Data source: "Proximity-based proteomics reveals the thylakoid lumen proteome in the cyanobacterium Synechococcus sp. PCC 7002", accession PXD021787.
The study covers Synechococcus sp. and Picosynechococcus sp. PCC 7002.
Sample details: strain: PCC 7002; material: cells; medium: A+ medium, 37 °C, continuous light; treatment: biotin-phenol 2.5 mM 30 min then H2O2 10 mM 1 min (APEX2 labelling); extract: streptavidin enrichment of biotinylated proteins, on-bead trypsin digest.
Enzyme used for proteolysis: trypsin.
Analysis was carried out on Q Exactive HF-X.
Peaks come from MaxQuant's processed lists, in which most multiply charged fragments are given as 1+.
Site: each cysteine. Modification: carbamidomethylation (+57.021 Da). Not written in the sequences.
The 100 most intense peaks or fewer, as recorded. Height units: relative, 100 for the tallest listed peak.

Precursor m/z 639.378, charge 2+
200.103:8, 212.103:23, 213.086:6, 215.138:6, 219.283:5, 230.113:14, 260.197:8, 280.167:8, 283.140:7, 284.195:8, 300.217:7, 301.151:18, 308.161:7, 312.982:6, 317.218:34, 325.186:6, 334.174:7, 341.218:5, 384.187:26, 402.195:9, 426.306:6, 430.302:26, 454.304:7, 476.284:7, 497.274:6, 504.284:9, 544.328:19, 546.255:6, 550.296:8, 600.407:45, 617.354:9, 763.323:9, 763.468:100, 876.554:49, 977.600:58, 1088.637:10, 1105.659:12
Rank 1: TAQTIYGILGIK [high]
Modified residues: none | Chemical formula: C59H100N14O17 | Monoisotopic mass: 1276.7391 Da | Share of listed intensity explained: 82% | Bond coverage: 8 of 11 | Protein: Small ribosomal subunit protein uS3 (rpsC, B1XJT3) | Neutral mass: 1276.741 Da | Residues the ladder does not order: T1-A2, G7-I8, I11-K12
Annotated peaks:
| m/z | ion |
|---|---|
| 260.197 | y2 |
| 317.218 | y3 |
| 430.302 | y4 |
| 600.407 | y6 |
| 763.468 | y7 |
| 876.554 | y8 |
| 977.600 | y9 |
| 1105.659 | y10 |
| 301.151 | b3 |
| 402.195 | b4 |
| 1088.637 | y10-NH3 |
| 544.328 | y10-H2O²⁺ |
| 283.140 | b3-H2O |
| 384.187 | b4-H2O |
| 497.274 | b5-H2O |
| 200.103 | internal AQ |
| 212.103 | internal QT-H2O |
| 215.138 | internal TI |
| 230.113 | internal QT |
| 284.195 | internal GIL |
| 334.174 | internal IYG |
| 341.218 | internal GILG |